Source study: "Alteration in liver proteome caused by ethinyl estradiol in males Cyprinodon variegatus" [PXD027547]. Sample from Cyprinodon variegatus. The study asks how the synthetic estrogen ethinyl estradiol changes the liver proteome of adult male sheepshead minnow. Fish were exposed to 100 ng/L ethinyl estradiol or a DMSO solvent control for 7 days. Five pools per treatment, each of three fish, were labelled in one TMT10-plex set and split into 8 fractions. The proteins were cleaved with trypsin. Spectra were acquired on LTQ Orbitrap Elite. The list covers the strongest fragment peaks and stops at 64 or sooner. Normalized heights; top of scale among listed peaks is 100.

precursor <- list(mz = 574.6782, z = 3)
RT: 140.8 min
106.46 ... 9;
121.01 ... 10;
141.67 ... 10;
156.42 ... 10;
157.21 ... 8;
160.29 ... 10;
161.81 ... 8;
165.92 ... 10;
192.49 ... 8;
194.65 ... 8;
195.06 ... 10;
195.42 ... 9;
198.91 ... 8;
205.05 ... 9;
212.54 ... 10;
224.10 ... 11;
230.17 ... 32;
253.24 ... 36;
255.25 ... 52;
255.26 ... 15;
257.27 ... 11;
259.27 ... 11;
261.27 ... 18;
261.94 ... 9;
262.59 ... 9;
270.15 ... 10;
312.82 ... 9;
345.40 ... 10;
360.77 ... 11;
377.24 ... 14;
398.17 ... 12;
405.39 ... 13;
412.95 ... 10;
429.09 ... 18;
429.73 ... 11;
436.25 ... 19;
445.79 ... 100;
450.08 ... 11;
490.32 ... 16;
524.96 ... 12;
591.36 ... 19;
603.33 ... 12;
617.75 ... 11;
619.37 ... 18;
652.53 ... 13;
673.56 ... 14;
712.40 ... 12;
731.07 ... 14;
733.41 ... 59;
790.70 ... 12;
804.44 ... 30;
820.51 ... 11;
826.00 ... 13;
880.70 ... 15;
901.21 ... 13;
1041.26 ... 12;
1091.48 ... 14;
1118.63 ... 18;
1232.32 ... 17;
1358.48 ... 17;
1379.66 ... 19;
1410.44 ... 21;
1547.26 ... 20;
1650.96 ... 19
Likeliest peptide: [TMT6plex]-FLENALTINTK[TMT6plex]
Confidence: 90%
Formula: C73[13C]8H134N16[15N]2O22
Precursor error: -0.1 ppm
Share of listed intensity explained: 15%
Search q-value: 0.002
Observed mass: 1721.013 Da
Assigned peaks:
230.17,tag ion
377.24,b1+
490.32,b2+
591.36,y3+
619.37,b3+
733.41,b4+